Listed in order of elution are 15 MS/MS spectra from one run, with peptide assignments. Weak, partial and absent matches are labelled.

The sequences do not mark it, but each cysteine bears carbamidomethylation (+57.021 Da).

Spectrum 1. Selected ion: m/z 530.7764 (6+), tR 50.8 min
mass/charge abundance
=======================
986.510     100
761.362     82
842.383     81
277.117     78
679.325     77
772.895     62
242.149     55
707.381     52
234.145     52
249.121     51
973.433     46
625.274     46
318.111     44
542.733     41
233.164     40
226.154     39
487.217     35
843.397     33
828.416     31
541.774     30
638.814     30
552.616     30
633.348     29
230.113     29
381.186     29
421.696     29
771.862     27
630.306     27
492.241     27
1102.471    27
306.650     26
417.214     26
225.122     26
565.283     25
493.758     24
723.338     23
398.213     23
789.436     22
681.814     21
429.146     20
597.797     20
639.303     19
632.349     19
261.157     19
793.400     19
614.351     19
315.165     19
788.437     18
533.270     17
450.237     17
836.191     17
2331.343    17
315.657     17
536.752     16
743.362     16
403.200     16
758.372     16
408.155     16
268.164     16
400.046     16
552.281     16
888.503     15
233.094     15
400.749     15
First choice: KFTDKQSETQTVLQMADLKPKPATEESK picked at isotope +1 (90%)
Observed mass: 3178.615 Da (M+1 peak) | Order not fixed by the main ion series: K1-D4, K5-T9, Q10-Q14, A16-D17, L18-K19, P20-K21, P22-E26, S27-K28
Peak assignments:
- 986.510: y9
- 761.362: y7
- 772.895: y14^2
- 707.381: y13^2
- 234.145: y2
- 318.111: MAD internal
- 828.416: y15-NH3^2
- 638.814: b11-H2O^2
- 381.186: y7^2
- 492.241: b4
- 493.758: y9^2
- 639.303: b11-NH3^2
- 614.351: y11^2
- 533.270: b9^2
- 743.362: y7-H2O

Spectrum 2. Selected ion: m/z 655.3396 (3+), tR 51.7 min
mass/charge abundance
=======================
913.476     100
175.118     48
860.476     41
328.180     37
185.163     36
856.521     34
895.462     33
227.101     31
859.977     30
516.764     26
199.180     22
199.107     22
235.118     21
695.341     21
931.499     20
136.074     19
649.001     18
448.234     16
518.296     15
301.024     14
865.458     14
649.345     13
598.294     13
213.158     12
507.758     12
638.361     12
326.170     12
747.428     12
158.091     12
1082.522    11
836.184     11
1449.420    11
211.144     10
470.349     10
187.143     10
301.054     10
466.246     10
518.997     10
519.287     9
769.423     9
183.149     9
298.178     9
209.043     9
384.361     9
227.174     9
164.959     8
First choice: HPQRPSTLDYIHELTR picked at isotope +1 (99%)
Observed mass: 1962.997 Da (M+1 peak) | Order not fixed by the main ion series: Q3-D9, E13-T15
Peak assignments:
- 913.476: y15^2
- 175.118: y1
- 328.180: y5^2
- 516.764: b9^2
- 235.118: b2
- 931.499: y7
- 136.074: Imm-Y
- 649.001: precursor-H2O^3
- 518.296: y4
- 598.294: b10^2
- 507.758: b9-H2O^2
- 158.091: y1-NH3
- 466.246: y7^2

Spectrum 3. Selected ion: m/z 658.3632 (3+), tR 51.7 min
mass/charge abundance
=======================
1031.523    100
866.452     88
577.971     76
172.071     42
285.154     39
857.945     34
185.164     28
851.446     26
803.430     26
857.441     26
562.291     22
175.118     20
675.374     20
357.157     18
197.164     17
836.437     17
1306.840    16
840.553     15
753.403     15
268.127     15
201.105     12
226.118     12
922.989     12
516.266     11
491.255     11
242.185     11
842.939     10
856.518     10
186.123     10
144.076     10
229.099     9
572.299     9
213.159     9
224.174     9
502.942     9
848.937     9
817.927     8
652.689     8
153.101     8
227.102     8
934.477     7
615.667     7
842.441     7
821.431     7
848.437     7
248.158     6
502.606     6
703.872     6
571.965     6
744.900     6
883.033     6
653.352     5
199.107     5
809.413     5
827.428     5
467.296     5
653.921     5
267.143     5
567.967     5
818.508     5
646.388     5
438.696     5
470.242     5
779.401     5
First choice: no confident match
Observed mass: 1972.068 Da

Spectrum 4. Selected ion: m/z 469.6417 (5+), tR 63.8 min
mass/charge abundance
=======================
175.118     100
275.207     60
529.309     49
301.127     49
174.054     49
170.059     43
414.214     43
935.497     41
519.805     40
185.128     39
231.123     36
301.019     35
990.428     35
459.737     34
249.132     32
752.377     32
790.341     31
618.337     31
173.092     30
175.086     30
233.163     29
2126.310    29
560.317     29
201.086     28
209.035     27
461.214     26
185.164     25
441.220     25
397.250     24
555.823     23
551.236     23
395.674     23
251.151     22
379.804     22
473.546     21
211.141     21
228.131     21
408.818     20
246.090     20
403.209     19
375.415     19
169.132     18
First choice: KAVGARPSSLAAMLAEYGEEHR picked at isotope +1 (60%)
Observed mass: 2343.172 Da (M+1 peak)
Peak assignments:
- 175.118: y1
- 519.805: b11^2
- 990.428: y8
- 790.341: y6
- 441.220: y3
- 395.674: y6^2

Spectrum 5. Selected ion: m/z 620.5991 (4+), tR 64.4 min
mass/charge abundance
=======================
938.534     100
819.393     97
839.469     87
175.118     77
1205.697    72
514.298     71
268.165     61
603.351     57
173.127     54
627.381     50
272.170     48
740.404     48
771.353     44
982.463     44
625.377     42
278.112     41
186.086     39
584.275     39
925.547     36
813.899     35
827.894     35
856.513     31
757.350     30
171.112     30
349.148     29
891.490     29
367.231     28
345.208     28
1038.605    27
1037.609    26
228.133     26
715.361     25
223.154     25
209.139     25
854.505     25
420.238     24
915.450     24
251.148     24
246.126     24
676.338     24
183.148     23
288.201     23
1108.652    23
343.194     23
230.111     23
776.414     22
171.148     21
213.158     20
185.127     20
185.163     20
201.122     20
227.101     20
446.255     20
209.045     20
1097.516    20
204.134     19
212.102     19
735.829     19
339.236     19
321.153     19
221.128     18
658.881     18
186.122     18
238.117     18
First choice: KTANVILGGAYGQPAVVVDTHVIR picked at isotope +1 (99%)
Observed mass: 2478.367 Da (M+1 peak) | Order not fixed by the main ion series: K1-V5, L7-G9, Y11-Q13, T20-V22
Peak assignments:
- 938.534: y8
- 839.469: y7
- 175.118: y1
- 1205.697: y11
- 514.298: b5
- 268.165: PAV internal
- 603.351: y11^2
- 627.381: b6
- 740.404: y6
- 625.377: y5
- 186.086: GGA internal
- 925.547: b10
- 349.148: YGQ internal
- 367.231: PAVV internal
- 1038.605: y9 13C
- 1037.609: y9
- 228.133: LGG internal
- 854.505: b9
- 420.238: y7^2
- 288.201: y2
- 1108.652: y10

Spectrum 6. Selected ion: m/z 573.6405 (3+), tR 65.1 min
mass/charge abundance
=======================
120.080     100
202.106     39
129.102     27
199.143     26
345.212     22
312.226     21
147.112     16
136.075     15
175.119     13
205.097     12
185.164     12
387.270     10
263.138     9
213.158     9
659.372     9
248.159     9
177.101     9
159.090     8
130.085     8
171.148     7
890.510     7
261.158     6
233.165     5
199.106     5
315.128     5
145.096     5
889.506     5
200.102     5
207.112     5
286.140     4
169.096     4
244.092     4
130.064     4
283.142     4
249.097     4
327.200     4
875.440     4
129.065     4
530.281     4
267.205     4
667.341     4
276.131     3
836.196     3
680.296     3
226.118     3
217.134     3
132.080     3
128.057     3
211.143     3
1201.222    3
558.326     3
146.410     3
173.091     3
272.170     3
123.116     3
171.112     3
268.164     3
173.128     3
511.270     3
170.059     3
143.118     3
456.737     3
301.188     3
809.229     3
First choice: IVAQDASLGGFSGGLPTK picked at isotope +1 (90%)
Observed mass: 1717.900 Da (M+1 peak) | Order not fixed by the main ion series: I1-V2, A3-F11, S12-L15
Peak assignments:
- 120.080: Imm-F
- 129.102: y1-H2O
- 345.212: y3
- 147.112: y1
- 185.164: a2
- 213.158: b2
- 659.372: y7
- 248.159: y2
- 130.085: y1-NH3
- 315.128: AQD internal
- 327.200: y3-H2O
- 667.341: b7-H2O
- 268.164: GLP internal

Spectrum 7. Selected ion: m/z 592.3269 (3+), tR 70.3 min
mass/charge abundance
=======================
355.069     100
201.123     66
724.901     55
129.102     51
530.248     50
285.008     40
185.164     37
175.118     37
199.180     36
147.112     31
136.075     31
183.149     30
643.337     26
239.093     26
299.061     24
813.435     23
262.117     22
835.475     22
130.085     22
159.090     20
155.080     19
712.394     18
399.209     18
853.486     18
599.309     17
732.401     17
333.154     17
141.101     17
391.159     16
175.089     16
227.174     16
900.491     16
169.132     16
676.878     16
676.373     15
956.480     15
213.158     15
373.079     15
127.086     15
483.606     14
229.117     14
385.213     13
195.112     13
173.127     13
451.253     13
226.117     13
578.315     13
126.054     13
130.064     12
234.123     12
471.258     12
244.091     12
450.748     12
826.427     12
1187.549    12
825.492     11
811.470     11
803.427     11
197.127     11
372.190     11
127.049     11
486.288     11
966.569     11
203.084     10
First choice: DLPPPVKDVGLIMSHR picked at isotope +1 (99%)
Observed mass: 1773.959 Da (M+1 peak) | Order not fixed by the main ion series: D1-L2, P5-V6, K7-V9, G10-L11, S14-H15
Peak assignments:
- 201.123: a2
- 724.901: y13^2
- 530.248: y4
- 175.118: y1
- 643.337: y5
- 813.435: y7
- 399.209: y3
- 676.878: y12^2 13C
- 676.373: y12^2
- 483.606: y13^3
- 229.117: b2
- 578.315: y10^2

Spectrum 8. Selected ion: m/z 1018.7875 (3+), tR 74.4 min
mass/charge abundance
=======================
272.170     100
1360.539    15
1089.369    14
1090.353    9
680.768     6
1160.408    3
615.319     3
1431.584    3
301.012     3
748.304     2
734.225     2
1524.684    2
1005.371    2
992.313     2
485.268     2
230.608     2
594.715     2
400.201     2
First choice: LDKQFSAFGVGATGGWAPSGGGPCGSCGDPR picked at isotope +1 (60%)
Observed mass: 3053.341 Da (M+1 peak)
Peak assignments:
- 272.170: y2
- 1360.539: y14
- 680.768: y14^2
- 615.319: b5-NH3
- 1431.584: y15
- 748.304: y7
- 1005.371: y9
- 485.268: b4

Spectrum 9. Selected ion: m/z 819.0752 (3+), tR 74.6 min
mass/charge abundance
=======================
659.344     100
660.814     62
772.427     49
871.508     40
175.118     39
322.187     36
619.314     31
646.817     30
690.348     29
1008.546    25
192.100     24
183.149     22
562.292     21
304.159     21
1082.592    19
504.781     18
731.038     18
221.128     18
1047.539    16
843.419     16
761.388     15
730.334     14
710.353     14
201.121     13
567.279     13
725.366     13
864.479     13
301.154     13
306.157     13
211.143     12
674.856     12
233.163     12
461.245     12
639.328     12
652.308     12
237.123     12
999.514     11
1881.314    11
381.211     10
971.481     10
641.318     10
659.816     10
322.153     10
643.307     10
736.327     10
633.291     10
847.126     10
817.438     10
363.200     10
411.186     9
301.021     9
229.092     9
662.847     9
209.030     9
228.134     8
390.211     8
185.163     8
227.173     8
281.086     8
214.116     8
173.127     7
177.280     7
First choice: YTPPSVADYIAGPN(+0.98)HVLPTGGTAR (85%)
Mass error: -5.8 ppm | Observed mass: 2454.204 Da | Order not fixed by the main ion series: Y1-T2, P4-I10, G12-N14, G20-A23
Peak assignments:
- 659.344: y7
- 772.427: y8
- 871.508: y9
- 175.118: y1
- 1008.546: y10
- 562.292: y6
- 504.781: y10^2
- 731.038: y22^3
- 1047.539: y21^2
- 567.279: PPSVAD internal
- 674.856: y14^2
- 461.245: y5
- 639.328: y13^2
- 237.123: a2
- 381.211: PPSV internal

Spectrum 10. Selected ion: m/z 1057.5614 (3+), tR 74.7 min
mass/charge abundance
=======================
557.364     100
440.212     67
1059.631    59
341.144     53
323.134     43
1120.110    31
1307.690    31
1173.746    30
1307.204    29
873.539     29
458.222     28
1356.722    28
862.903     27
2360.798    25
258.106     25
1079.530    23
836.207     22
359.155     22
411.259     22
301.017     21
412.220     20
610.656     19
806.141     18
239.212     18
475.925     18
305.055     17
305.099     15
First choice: EGATVVCTLTGHGLKDADTAISVSTKPLTVK picked at isotope +1 (90%)
Observed mass: 3169.662 Da (M+1 peak) | Order not fixed by the main ion series: E1-A3, C7-L9, T10-I21, S22-V23, S24-K26, P27-K31
Peak assignments:
- 557.364: y5
- 440.212: b5-H2O
- 1059.631: y10
- 341.144: b4-H2O
- 1120.110: y22^2
- 1307.204: y25^2
- 873.539: y8
- 458.222: b5
- 1356.722: y26^2
- 258.106: b3
- 359.155: b4
- 411.259: PLTV internal

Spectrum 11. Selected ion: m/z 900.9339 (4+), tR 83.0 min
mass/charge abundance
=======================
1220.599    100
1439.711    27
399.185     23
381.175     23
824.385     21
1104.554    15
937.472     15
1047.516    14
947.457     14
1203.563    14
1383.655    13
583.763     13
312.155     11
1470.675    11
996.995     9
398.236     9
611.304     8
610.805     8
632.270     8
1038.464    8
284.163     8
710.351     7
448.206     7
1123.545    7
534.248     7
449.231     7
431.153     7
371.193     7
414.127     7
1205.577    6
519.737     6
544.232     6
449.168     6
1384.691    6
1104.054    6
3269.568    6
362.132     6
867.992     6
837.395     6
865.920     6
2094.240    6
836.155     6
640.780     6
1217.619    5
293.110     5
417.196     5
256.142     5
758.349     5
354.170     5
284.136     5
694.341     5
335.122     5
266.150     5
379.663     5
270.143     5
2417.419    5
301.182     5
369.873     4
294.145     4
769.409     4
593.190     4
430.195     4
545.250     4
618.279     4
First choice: NGGTLHTNENQNLLTVYGPHPFGLEYSSEALAR picked at isotope +1 (70%) or NGGTLHTNENQN(+0.98)LLTVYGPHPFGLEYSSEALAR (15%)
The extra dalton could be deamidation or an isotope peak.
Observed mass: 3599.706 Da (M+1 peak)
Peak assignments, taking the likeliest candidate:
- 1439.711: y13
- 1104.554: y20^2 13C
- 1047.516: y19^2
- 947.457: y17^2
- 583.763: b11^2
- 996.995: y18^2
- 632.270: b12-NH3^2
- 1038.464: b10
- 519.737: b10^2
- 1104.054: y20^2
- 865.920: y16^2
- 640.780: b12^2
- 1217.619: y22^2

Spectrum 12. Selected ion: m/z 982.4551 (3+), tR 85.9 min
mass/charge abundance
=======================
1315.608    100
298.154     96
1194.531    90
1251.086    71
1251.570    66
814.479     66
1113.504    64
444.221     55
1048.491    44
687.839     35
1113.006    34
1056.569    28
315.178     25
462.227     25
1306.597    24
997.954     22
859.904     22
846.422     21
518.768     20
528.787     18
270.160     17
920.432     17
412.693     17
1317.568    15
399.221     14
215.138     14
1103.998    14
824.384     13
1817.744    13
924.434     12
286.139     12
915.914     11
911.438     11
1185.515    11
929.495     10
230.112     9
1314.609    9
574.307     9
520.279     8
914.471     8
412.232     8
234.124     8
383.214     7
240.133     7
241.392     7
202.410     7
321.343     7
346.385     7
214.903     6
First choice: WKEIYETFEAGTDRCEDVANILER picked at isotope +1 (99%)
Observed mass: 2944.343 Da (M+1 peak) | Order not fixed by the main ion series: W1-K2, G11-D13, R14-E16, V18-R24
Peak assignments:
- 1315.608: y22^2
- 298.154: b2-NH3
- 1194.531: y20^2
- 1251.086: y21^2
- 814.479: y7
- 1113.504: y19^2 13C
- 444.221: b3
- 1048.491: y18^2
- 687.839: y11^2
- 1113.006: y19^2
- 315.178: b2
- 1306.597: y22-H2O^2
- 997.954: y17^2
- 859.904: y15^2
- 399.221: y7-NH3^2
- 1103.998: y19-H2O^2
- 824.384: y14^2
- 924.434: y16^2
- 286.139: DVA internal
- 915.914: y16-NH3^2
- 1185.515: y20-H2O^2
- 929.495: y8
- 230.112: AGT internal

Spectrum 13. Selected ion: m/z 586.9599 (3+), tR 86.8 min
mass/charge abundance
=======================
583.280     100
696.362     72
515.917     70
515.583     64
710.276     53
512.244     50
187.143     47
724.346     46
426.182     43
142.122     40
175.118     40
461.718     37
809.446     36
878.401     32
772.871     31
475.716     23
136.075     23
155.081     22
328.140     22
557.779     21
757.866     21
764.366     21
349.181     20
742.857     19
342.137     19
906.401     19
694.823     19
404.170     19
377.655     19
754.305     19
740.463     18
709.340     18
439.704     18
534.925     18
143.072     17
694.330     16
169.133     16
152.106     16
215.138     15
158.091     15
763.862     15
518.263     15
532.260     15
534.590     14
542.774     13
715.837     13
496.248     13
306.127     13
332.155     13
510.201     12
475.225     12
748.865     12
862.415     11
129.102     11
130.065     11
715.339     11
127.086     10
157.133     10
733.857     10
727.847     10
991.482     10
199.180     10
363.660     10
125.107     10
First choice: LTPGFEAPVLLAYSSR, carrying a calcium ion in place of two protons (+37.947 Da) at an undetermined site (90%)
Observed mass: 1757.858 Da
Peak assignments:
- 583.280: y5
- 696.362: y6
- 515.917: y14^3 13C
- 515.583: y14^3
- 512.244: y4
- 187.143: a2
- 724.346: y13^2
- 175.118: y1
- 809.446: y7
- 772.871: y14^2
- 136.075: Imm-Y
- 764.366: y14-H2O^2 13C
- 349.181: y3
- 754.305: b7
- 215.138: b2
- 158.091: y1-NH3
- 763.862: y14-H2O^2
- 715.837: y13-NH3^2
- 332.155: y3-NH3
- 715.339: y13-H2O^2

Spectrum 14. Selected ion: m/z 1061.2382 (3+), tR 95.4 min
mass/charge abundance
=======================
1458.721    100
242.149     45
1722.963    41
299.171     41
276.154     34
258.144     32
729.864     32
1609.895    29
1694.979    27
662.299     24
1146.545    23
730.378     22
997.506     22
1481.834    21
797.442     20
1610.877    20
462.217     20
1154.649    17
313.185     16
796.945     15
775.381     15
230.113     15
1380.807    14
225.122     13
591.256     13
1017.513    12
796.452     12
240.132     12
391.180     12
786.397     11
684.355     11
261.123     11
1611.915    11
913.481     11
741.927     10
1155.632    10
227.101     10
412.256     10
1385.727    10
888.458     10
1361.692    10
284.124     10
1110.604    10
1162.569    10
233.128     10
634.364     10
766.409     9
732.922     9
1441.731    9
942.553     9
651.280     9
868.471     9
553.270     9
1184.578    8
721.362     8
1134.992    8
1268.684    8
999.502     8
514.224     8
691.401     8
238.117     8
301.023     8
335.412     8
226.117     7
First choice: LQGIFQVRPDILTQIPSKEELLAEADEK picked at isotope +1 (95%)
Observed mass: 3180.693 Da (M+1 peak) | Order not fixed by the main ion series: L1-Q2, F5-R8, P9-D10, S17-K18, E27-K28
Peak assignments:
- 1458.721: y13
- 242.149: b2
- 1722.963: b15
- 299.171: b3
- 276.154: y2
- 258.144: y2-H2O
- 729.864: y13^2
- 1609.895: b14
- 1694.979: a15
- 662.299: y6
- 1146.545: y10
- 1481.834: b13
- 797.442: b14-NH3^2 13C
- 462.217: y4
- 1154.649: b10
- 313.185: PSK internal
- 796.945: b14-NH3^2
- 775.381: y7
- 230.113: TQ internal
- 1380.807: b12
- 225.122: b2-NH3
- 591.256: y5
- 1017.513: y9
- 796.452: b14-H2O^2
- 391.180: y3
- 786.397: y14^2
- 684.355: PSKEEL internal
- 412.256: b4
- 888.458: y8
- 1361.692: y12
- 634.364: b11^2
- 732.922: b13-NH3^2
- 1441.731: y13-NH3
- 942.553: b8
- 721.362: y13-NH3^2
- 999.502: y9-H2O

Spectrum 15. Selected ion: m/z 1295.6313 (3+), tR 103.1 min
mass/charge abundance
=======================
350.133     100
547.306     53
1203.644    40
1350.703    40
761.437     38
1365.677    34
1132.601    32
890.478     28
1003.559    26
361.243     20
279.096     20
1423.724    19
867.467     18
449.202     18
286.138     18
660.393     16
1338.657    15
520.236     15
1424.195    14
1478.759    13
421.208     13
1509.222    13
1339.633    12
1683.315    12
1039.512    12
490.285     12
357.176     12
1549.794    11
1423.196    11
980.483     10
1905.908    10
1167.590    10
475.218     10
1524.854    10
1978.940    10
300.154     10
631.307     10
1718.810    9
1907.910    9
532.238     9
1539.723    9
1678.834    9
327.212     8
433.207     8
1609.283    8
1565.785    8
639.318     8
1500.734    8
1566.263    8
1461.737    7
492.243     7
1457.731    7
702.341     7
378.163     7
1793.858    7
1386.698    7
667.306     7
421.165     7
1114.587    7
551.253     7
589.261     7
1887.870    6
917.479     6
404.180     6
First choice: AYDVAFSLGDGLRPGSIADANDEAQFAELETLGELTK picked at isotope +1 (99%)
Observed mass: 3883.872 Da (M+1 peak) | Order not fixed by the main ion series: A1-D3, G9-D10, G11-R13, P14-D19, L35-K37
Peak assignments:
- 350.133: b3
- 547.306: y5
- 1203.644: y11
- 1350.703: y12
- 761.437: y7
- 1365.677: b13
- 1132.601: y10
- 890.478: y8
- 1003.559: y9
- 361.243: y3
- 279.096: YD internal
- 449.202: b4
- 286.138: DVA internal
- 660.393: y6
- 520.236: b5
- 1478.759: y13
- 421.208: a4
- 1509.222: y29^2
- 490.285: y4
- 1549.794: y14
- 1423.196: y27^2
- 980.483: b20-NH3^2
- 1905.908: b19
- 1978.940: y18
- 300.154: IAD internal
- 1907.910: y17
- 1678.834: y15
- 327.212: GLR internal
- 433.207: DVAF internal
- 1609.283: y31^2
- 1565.785: y30^2
- 1500.734: y29-NH3^2
- 1461.737: y13-NH3
- 492.243: a5
- 378.163: YDV internal
- 1793.858: y16
- 667.306: b6
- 1114.587: y10-H2O

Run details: In terms of species, the sample is from Nitrospira moscoviensis. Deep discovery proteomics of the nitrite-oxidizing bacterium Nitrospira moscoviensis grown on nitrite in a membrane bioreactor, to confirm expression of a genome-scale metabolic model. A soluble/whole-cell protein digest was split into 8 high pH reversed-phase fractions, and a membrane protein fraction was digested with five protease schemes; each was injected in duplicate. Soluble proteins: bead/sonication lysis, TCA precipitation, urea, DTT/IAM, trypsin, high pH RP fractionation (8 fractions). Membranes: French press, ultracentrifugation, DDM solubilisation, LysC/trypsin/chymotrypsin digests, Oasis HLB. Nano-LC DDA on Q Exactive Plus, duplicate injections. Sample details: run type: fraction series; strain: M-1; genome: NZ_CP011801.1; material: cells; medium: NOB mineral salts medium with nitrite; setting: membrane bioreactor, steady state; extract: soluble protein fraction, high pH reversed-phase fractionated; fraction: high pH fraction 6. The peptides result from digestion with trypsin.